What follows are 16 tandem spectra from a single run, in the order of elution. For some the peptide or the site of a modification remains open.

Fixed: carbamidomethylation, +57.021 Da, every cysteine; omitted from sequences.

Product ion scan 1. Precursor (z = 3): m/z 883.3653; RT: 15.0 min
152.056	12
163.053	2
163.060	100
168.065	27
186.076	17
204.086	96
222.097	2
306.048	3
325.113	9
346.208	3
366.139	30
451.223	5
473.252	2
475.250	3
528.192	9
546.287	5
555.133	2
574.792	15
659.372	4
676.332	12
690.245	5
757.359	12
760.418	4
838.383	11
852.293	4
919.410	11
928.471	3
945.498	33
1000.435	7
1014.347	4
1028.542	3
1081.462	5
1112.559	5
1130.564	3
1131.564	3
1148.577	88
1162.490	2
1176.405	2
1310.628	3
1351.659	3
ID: N[Glycan:HexNAc2Hex8]ATLAEQAK, 90%
Precursor mass error: +0.0 ppm | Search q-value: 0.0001 | Residues the ladder does not order: N1-A2, Q7-K9
Annotated peaks:
152.056	12	?
163.053	2	?
163.060	100	?
168.065	27	oxonium HexNAc-2H2O
186.076	17	oxonium HexNAc-H2O
204.086	96	oxonium HexNAc
222.097	2	?
306.048	3	?
325.113	9	?
346.208	3	y3
366.139	30	oxonium HexHexNAc
451.223	5	Y2^3
473.252	2	Y0^2
475.250	3	y4
528.192	9	oxonium Hex2HexNAc
546.287	5	y5
555.133	2	?
574.792	15	Y1^2
659.372	4	y6
676.332	12	Y2^2
690.245	5	?
757.359	12	Y3^2
760.418	4	y7
838.383	11	Y4^2
852.293	4	?
919.410	11	Y5^2
928.471	3	?
945.498	33	Y0
1000.435	7	?
1014.347	4	?
1028.542	3	?
1081.462	5	?
1112.559	5	?
1130.564	3	?
1131.564	3	?
1148.577	88	Y1
1162.490	2	?
1176.405	2	?
1310.628	3	?
1351.659	3	Y2

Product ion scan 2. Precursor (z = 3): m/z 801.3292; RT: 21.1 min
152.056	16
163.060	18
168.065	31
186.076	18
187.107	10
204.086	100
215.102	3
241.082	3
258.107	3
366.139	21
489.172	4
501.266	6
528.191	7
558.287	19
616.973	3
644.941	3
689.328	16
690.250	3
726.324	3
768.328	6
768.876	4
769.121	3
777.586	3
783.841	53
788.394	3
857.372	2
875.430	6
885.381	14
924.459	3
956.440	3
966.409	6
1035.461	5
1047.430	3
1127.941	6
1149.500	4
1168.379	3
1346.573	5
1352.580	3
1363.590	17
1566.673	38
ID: DVNCSVMGPQEK carrying about 1038 Da of N-glycan of unsettled composition, 90%
Annotated peaks:
152.056	16	?
163.060	18	?
168.065	31	oxonium HexNAc-2H2O
186.076	18	oxonium HexNAc-H2O
187.107	10	a2
204.086	100	oxonium HexNAc
215.102	3	b2
241.082	3	?
258.107	3	internal QE
366.139	21	oxonium HexHexNAc
489.172	4	b4
501.266	6	y4
528.191	7	oxonium Hex2HexNAc
558.287	19	y5
616.973	3	?
644.941	3	?
689.328	16	y6
690.250	3	?
726.324	3	?
768.328	6	?
768.876	4	?
769.121	3	?
777.586	3	?
783.841	53	Y1^2
788.394	3	y7
857.372	2	?
875.430	6	y8
885.381	14	Y2^2
924.459	3	?
956.440	3	?
966.409	6	Y3^2
1035.461	5	y9
1047.430	3	Y4^2
1127.941	6	?
1149.500	4	y10
1168.379	3	?
1346.573	5	?
1352.580	3	?
1363.590	17	Y0
1566.673	38	Y1

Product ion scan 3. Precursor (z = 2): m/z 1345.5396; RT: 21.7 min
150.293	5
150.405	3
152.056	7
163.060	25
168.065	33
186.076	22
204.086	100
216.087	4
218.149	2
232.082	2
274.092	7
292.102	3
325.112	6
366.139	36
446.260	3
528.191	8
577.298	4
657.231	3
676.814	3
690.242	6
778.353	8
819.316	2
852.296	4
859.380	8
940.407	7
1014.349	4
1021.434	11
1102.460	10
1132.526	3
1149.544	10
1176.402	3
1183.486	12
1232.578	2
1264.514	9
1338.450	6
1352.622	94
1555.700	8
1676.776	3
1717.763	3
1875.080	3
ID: VNETEMDIAK carrying about 1541 Da of N-glycan of unsettled composition, 90%
Annotated peaks:
150.293	5	?
150.405	3	?
152.056	7	?
163.060	25	?
168.065	33	oxonium HexNAc-2H2O
186.076	22	oxonium HexNAc-H2O
204.086	100	oxonium HexNAc
216.087	4	?
218.149	2	y2
232.082	2	?
274.092	7	?
292.102	3	?
325.112	6	?
366.139	36	oxonium HexHexNAc
446.260	3	y4
528.191	8	oxonium Hex2HexNAc
577.298	4	y5
657.231	3	?
676.814	3	Y1^2
690.242	6	?
778.353	8	Y2^2
819.316	2	b7
852.296	4	?
859.380	8	Y3^2
940.407	7	Y4^2
1014.349	4	?
1021.434	11	Y5^2
1102.460	10	?
1132.526	3	?
1149.544	10	Y0
1176.402	3	?
1183.486	12	?
1232.578	2	?
1264.514	9	?
1338.450	6	?
1352.622	94	Y1
1555.700	8	Y2
1676.776	3	?
1717.763	3	Y3
1875.080	3	?

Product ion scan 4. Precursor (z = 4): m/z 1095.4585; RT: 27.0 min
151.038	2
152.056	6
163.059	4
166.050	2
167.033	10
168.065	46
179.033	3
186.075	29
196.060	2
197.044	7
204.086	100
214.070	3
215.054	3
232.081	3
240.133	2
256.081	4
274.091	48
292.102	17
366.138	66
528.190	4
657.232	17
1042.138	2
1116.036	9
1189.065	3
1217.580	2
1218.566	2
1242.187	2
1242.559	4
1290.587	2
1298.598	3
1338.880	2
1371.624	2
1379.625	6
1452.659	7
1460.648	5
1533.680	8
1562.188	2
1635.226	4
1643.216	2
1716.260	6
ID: unidentified

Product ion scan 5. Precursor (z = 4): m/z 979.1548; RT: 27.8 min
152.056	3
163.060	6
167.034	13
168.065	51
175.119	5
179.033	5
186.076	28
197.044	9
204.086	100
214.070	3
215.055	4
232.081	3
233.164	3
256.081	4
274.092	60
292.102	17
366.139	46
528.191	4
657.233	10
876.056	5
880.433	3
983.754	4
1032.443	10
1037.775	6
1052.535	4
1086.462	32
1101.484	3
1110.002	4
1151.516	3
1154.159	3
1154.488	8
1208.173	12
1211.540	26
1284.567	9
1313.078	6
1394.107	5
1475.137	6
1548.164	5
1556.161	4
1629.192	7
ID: unassigned

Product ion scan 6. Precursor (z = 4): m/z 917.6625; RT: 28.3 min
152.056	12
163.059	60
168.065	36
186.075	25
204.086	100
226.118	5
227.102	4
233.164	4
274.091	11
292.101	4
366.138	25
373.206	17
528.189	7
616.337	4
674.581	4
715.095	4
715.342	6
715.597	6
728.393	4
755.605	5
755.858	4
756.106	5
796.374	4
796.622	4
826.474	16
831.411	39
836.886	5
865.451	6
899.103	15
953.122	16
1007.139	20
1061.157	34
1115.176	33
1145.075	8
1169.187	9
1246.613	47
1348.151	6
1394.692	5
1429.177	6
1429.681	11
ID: not identified

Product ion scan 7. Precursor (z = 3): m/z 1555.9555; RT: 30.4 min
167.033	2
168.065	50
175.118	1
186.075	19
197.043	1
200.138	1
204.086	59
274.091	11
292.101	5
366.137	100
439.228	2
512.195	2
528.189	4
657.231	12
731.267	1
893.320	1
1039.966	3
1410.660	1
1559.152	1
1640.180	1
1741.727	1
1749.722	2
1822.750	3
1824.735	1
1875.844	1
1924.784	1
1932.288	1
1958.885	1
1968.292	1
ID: unidentified

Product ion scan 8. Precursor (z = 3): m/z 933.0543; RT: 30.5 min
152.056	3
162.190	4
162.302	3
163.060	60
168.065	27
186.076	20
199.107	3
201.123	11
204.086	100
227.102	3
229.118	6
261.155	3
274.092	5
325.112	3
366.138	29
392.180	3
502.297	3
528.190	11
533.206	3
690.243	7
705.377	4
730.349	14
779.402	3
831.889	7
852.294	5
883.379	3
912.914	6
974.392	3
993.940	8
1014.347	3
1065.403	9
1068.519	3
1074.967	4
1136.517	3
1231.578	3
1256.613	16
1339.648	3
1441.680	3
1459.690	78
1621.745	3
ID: DIYTFDGALNK plus an N-glycan near 1541 Da; its composition is open, 90%
Annotated peaks:
152.056	3	?
162.190	4	?
162.302	3	?
163.060	60	?
168.065	27	oxonium HexNAc-2H2O
186.076	20	oxonium HexNAc-H2O
199.107	3	?
201.123	11	a2
204.086	100	oxonium HexNAc
227.102	3	?
229.118	6	b2
261.155	3	y2
274.092	5	?
325.112	3	?
366.138	29	oxonium HexHexNAc
392.180	3	b3
502.297	3	y5
528.190	11	oxonium Hex2HexNAc
533.206	3	?
690.243	7	?
705.377	4	?
730.349	14	Y1^2
779.402	3	?
831.889	7	Y2^2
852.294	5	?
883.379	3	b8
912.914	6	Y3^2
974.392	3	?
993.940	8	Y4^2
1014.347	3	?
1065.403	9	?
1068.519	3	?
1074.967	4	Y5^2
1136.517	3	?
1231.578	3	?
1256.613	16	Y0
1339.648	3	?
1441.680	3	?
1459.690	78	Y1
1621.745	3	?

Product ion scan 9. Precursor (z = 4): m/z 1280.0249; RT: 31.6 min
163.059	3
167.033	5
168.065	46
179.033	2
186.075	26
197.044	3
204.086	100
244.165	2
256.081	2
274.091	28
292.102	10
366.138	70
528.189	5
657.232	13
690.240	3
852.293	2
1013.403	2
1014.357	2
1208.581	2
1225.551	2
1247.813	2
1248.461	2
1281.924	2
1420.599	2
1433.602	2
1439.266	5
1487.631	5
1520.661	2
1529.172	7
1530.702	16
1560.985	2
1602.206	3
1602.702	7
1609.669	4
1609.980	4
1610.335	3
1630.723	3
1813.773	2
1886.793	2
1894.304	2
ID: not identified

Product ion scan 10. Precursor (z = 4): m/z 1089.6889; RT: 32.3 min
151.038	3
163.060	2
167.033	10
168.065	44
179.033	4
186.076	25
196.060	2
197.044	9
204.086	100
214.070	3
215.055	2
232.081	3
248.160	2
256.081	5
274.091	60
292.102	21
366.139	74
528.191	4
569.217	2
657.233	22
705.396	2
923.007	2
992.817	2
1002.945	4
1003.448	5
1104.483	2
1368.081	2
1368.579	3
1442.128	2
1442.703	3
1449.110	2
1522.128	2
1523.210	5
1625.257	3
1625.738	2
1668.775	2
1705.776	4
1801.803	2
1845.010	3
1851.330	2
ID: unassigned

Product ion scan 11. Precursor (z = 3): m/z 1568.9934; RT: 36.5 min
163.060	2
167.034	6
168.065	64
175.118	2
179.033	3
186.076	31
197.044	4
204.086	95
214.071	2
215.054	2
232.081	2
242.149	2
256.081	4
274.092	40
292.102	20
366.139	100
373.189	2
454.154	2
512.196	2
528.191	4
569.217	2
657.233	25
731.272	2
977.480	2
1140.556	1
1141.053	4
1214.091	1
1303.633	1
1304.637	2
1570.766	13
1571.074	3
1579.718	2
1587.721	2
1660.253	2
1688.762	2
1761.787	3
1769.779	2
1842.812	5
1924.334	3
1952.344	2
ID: not identified

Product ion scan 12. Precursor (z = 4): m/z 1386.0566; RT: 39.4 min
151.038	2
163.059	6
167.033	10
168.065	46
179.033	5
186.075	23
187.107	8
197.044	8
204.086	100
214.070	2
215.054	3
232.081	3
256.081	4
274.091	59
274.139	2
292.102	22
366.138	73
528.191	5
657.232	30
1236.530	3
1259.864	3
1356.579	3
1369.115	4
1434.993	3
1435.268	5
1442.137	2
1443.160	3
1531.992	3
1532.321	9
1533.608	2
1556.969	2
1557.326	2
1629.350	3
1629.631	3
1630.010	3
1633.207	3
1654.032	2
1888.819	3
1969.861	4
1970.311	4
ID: no peptide assigned

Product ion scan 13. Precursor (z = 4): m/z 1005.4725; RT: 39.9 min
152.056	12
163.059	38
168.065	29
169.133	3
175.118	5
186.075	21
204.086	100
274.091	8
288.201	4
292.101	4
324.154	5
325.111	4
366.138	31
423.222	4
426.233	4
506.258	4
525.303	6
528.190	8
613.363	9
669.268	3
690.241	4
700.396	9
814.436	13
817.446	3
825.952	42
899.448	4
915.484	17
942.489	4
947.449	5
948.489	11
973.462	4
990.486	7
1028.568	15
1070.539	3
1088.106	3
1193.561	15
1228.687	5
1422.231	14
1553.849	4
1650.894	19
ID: unknown

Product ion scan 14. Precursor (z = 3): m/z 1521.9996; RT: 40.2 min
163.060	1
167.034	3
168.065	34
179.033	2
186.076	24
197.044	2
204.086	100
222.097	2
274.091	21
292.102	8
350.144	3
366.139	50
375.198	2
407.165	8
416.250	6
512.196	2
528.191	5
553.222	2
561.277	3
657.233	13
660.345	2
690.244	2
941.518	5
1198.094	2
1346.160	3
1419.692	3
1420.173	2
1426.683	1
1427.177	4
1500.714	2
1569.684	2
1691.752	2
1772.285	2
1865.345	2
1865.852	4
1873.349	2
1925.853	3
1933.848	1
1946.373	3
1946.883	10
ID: not identified

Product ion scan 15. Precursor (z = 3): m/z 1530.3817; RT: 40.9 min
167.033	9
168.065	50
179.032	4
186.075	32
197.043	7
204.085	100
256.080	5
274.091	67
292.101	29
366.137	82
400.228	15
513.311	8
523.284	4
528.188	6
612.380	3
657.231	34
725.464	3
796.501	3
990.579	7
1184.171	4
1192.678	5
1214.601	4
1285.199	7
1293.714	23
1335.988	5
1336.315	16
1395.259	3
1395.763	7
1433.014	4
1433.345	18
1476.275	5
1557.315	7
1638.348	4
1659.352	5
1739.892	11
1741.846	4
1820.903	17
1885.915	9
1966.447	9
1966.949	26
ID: QLINALQINNTAVGHALVLPAGR plus an N-glycan near 2206 Da; its composition is open, 90%
Annotated peaks:
167.033	9	?
168.065	50	oxonium HexNAc-2H2O
179.032	4	?
186.075	32	oxonium HexNAc-H2O
197.043	7	?
204.085	100	oxonium HexNAc
256.080	5	?
274.091	67	oxonium NeuAc-H2O
292.101	29	oxonium NeuAc
366.137	82	oxonium HexHexNAc
400.228	15	y4
513.311	8	y5
523.284	4	b5-NH3
528.188	6	oxonium Hex2HexNAc
612.380	3	y6
657.231	34	oxonium HexHexNAcNeuAc
725.464	3	y7
796.501	3	y8
990.579	7	y10
1184.171	4	?
1192.678	5	?
1214.601	4	?
1285.199	7	?
1293.714	23	Y1^2
1335.988	5	?
1336.315	16	?
1395.259	3	Y2^2
1395.763	7	Y2^2 iso1
1433.014	4	?
1433.345	18	?
1476.275	5	Y3^2
1557.315	7	Y4^2
1638.348	4	?
1659.352	5	?
1739.892	11	?
1741.846	4	?
1820.903	17	?
1885.915	9	?
1966.447	9	?
1966.949	26	?

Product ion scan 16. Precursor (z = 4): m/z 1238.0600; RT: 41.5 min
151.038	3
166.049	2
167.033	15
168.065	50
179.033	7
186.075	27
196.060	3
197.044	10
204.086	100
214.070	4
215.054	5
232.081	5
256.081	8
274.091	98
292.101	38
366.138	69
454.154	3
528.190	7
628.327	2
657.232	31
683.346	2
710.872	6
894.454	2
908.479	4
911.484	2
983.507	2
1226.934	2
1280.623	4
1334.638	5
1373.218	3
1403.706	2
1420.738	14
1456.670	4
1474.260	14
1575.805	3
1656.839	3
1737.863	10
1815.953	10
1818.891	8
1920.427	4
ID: no reliable match

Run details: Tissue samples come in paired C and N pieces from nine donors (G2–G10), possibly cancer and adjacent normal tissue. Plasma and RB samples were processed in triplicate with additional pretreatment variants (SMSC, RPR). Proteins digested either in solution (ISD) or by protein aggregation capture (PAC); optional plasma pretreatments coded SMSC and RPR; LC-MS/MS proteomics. The enzyme used for digestion was trypsin. Dissociation method: HCD.